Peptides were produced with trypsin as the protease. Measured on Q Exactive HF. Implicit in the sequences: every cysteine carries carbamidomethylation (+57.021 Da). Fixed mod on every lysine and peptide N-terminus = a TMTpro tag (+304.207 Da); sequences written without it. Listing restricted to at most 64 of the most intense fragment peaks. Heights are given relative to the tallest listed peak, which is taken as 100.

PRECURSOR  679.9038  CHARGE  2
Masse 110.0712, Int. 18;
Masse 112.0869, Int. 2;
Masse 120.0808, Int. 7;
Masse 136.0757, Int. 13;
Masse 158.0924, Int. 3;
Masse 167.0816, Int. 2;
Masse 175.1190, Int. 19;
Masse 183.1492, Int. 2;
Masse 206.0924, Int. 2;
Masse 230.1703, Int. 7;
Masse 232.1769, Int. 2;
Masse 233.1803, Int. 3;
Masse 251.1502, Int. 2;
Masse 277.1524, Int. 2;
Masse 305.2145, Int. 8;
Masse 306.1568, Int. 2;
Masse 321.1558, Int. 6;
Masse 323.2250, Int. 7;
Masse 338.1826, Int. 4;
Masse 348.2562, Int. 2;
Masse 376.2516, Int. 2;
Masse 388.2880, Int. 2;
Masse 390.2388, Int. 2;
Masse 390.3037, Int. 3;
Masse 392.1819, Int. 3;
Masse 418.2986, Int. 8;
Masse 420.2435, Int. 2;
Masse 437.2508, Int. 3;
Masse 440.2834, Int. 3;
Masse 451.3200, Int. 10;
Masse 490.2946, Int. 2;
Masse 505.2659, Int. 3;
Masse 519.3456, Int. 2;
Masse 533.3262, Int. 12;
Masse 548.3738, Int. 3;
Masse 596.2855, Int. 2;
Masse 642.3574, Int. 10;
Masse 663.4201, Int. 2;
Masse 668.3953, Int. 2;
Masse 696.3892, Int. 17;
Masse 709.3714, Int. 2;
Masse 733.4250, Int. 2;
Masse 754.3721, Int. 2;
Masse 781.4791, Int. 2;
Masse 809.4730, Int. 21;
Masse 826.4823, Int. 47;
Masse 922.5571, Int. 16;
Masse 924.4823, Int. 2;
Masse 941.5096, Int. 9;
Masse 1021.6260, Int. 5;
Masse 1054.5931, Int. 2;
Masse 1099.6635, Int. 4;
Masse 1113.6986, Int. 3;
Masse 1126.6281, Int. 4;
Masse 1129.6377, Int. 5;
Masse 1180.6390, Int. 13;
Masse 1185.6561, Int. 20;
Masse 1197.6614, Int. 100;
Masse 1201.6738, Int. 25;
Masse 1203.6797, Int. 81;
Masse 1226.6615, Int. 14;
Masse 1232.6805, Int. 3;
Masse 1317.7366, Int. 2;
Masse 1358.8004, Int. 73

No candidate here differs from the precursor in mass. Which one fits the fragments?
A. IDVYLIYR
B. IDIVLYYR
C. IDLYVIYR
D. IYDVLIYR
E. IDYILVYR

Option E. Count of matched b and y ions: 7 for A, 7 for B, 8 for C, 7 for D and 12 for E.

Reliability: 99%
Fragment assignments:
- immonium R-NH3, 112.0869
- immonium Y, 136.0757
- y(1)-NH3, 158.0924
- y(1), 175.1190
- whole tag, 305.2145
- y(2)-NH3, 321.1558
- y(2), 338.1826
- int. YIL, 390.2388
- a(1), 390.3037
- int. DYI, 392.1819
- b(1), 418.2986
- y(3), 437.2508
- int. DYIL, 505.2659
- b(2), 533.3262
- y(5), 663.4201
- a(3), 668.3953
- b(3), 696.3892
- a(4), 781.4791
- b(4), 809.4730
- y(6), 826.4823
- b(5), 922.5571
- y(7)-NH3, 924.4823
- y(7), 941.5096
- b(6), 1021.6260
- parent, 1358.8004